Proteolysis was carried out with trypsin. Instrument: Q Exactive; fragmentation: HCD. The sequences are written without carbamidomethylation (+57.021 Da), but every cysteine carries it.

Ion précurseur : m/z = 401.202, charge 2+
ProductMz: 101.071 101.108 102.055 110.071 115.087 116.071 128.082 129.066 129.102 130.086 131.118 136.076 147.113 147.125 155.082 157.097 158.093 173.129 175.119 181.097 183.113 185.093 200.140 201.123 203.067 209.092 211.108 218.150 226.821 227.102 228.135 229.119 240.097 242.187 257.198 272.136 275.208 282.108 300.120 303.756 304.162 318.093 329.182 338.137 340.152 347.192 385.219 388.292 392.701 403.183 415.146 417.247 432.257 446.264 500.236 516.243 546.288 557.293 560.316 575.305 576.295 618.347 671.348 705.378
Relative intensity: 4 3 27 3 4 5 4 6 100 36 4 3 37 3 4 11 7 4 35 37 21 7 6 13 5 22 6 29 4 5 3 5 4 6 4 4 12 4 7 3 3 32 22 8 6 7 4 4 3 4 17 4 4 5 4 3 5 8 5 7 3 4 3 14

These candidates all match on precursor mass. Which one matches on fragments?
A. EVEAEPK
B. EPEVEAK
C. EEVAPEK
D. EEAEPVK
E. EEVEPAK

Chosen: B (EPEVEAK).

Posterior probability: 99%
Explained peaks: 101.108 = imm K, 102.055 = a1+, 129.102 = y1-H2O+, 130.086 = y1-NH3+, 147.113 = y1+, 200.140 = y2-H2O+, 201.123 = y2-NH3+, 209.092 = b2-H2O+, 218.150 = y2+, 227.102 = b2+, 329.182 = y3-H2O+, 338.137 = b3-H2O+, 347.192 = y3+, 446.264 = y4+, 557.293 = y5-H2O+, 575.305 = y5+